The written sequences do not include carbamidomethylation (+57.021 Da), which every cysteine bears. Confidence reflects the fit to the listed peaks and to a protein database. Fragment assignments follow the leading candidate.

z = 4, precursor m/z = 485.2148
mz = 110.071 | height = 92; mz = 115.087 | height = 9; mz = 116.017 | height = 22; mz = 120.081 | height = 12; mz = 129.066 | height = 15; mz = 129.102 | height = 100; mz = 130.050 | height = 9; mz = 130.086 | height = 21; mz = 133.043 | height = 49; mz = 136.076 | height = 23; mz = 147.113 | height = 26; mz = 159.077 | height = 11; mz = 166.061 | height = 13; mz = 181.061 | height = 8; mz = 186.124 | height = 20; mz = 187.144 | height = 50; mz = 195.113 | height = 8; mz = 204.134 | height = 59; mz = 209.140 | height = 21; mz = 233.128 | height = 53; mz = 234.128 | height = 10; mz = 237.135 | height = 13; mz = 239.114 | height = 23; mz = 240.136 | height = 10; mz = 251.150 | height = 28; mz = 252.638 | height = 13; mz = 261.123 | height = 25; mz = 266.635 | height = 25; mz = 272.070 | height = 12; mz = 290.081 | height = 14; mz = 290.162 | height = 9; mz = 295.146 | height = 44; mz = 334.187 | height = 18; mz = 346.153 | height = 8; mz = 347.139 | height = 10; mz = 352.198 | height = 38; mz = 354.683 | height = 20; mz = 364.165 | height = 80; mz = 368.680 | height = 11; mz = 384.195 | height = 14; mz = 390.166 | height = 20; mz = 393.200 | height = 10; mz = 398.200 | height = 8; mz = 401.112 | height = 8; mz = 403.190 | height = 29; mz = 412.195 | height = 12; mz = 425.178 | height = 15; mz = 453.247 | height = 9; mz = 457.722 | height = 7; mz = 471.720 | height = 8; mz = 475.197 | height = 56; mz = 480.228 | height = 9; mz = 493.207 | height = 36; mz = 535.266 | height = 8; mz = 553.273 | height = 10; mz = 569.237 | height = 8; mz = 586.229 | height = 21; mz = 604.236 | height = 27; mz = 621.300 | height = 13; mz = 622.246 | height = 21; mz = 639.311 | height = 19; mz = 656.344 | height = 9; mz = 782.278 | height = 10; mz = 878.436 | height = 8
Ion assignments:
- 147.113: y1 +K
- 204.134: y2 +G
- 364.165: y3 +C
- 493.207: y4 +E
- 622.246: y5 +E
- 782.278: y6 +C
- 586.229: y9++ +PYE
- 352.198: b3 +TIH
- 453.247: b4 +T
- 639.311: b6 +GE
- 129.102: y1-H2O
- 130.086: y1-NH3
- 186.124: y2-H2O
- 346.153: y3-H2O
- 347.139: y3-NH3
- 475.197: y4-H2O
- 604.236: y5-H2O
- 334.187: b3-H2O
- 621.300: b6-H2O
- 187.144: a2
- 159.077: internal TG
- 233.128: internal PY-CO
- 239.114: internal HT
- 251.150: internal IH
- 261.123: internal PY
- 272.070: internal EC-H2O
- 290.081: internal EC
- 390.166: internal PYE
- 425.178: internal HTGE
- 110.071: H immonium
- 133.043: C(cam) immonium
- 136.076: Y immonium
Likeliest peptide: TIHTGEKPYECEECGK
Estimated confidence: 0.99
Modified residues: only the fixed ones
Molecular formula: C80H124N22O30S2
Monoisotopic mass: 1936.8295 Da
Cleavages seen: 10 of 15
Observed mass: 1936.830 Da

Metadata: Conditions of this sample: run type: standard. The data were collected using HCD fragmentation. Source: synthetic peptides.